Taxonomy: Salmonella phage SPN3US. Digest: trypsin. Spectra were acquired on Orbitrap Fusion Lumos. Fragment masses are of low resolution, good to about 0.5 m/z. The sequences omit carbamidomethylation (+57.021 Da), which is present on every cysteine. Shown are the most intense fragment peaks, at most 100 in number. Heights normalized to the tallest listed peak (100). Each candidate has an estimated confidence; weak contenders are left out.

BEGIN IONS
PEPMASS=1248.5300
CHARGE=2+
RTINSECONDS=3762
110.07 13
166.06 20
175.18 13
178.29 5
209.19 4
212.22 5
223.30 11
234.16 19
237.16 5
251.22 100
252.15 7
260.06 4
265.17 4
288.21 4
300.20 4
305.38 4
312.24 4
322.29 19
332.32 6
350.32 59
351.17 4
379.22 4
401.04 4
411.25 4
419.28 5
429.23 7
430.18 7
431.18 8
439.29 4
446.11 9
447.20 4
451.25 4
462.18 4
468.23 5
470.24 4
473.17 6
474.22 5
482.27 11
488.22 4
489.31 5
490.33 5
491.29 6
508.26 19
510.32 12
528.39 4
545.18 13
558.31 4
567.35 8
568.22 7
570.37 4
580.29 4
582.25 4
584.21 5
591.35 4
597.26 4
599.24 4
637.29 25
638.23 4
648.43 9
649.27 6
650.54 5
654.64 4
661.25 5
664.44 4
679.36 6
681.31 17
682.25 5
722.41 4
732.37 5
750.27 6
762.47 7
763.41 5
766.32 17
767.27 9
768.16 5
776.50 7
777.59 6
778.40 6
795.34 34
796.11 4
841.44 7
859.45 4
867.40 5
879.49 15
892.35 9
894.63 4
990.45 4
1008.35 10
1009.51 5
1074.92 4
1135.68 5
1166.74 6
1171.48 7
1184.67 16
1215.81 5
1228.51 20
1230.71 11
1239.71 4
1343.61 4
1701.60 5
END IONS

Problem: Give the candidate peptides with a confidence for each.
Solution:
1. LHVCGNNPTCDGYEIEEGEFR [99%]

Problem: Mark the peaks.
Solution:
| m/z | ion |
|---|---|
| 175.18 | y1 |
| 451.25 | y3 |
| 508.26 | y4 |
| 637.29 | y5 |
| 766.32 | y6 |
| 879.49 | y7 |
| 1008.35 | y8 |
| 1171.48 | y9 |
| 1228.51 | y10 |
| 1343.61 | y11 |
| 1701.60 | y14 |
| 251.22 | b2 |
| 350.32 | b3 |
| 510.32 | b4 |
| 567.35 | b5 |
| 681.31 | b6 |
| 795.34 | b7 |
| 892.35 | b8 |
| 491.29 | y4-NH3 |
| 990.45 | y8-H2O |
| 234.16 | b2-NH3 |
| 332.32 | b3-H2O |
| 778.40 | b7-NH3 |
| 223.30 | a2 |
| 482.27 | a4 |
| 322.29 | y2 or a3 |
| 110.07 | immonium H |
| 351.17 | b3 isotope |
| 638.23 | y5 isotope |
| 682.25 | b6 isotope |
| 1009.51 | y8 isotope |